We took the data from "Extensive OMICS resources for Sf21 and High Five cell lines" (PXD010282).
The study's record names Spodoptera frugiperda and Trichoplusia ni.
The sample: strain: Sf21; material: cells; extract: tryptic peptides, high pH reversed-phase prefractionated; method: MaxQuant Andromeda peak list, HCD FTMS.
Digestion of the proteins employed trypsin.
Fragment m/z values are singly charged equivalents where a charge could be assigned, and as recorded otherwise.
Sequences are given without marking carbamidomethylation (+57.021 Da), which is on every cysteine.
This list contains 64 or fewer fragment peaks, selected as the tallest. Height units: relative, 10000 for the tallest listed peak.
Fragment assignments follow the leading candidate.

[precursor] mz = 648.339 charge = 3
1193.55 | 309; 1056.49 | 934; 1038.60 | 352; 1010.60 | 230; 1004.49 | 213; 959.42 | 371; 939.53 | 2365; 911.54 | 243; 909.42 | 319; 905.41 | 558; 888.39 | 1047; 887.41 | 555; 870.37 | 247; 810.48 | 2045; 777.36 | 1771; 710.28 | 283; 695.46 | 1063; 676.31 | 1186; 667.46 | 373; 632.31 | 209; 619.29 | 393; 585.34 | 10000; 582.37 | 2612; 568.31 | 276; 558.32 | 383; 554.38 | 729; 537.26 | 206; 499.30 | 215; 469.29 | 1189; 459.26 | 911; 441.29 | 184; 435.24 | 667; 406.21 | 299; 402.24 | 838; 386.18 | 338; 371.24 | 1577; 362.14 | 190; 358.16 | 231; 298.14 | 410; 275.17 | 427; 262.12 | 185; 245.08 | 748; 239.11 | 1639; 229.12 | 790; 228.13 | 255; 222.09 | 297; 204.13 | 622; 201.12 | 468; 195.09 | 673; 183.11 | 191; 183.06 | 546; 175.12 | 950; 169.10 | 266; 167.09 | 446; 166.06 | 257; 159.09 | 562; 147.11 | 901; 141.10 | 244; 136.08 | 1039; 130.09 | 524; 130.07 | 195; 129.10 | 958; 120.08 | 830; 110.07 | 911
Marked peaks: y1 at 147.11 | y2 at 204.13 | y4 at 402.24 | y5 at 459.26 | y6 at 619.29 | y7 at 676.31 | y8 at 777.36 | y9 at 905.41 | y10 at 1004.49 | b5 at 469.29 | b6 at 582.37 | b7 at 695.46 | b8 at 810.48 | b9 at 939.53 | b10 at 1038.60 | y1-18 at 129.10 | y1-17 at 130.09 | y9-18 at 887.41 | y9-17 at 888.39 | a5 at 441.29 | a6 at 554.38 | a7 at 667.46 | a10 at 1010.60 | LDE internal at 358.16
ID: RGAALILDEVQTGCGPTGK
How sure: 50%
Other contenders: RGAALIIDEVQTGCGPTGK (50%)
Leucine and isoleucine cannot be told apart here.
Neutral mass: 1941.995 Da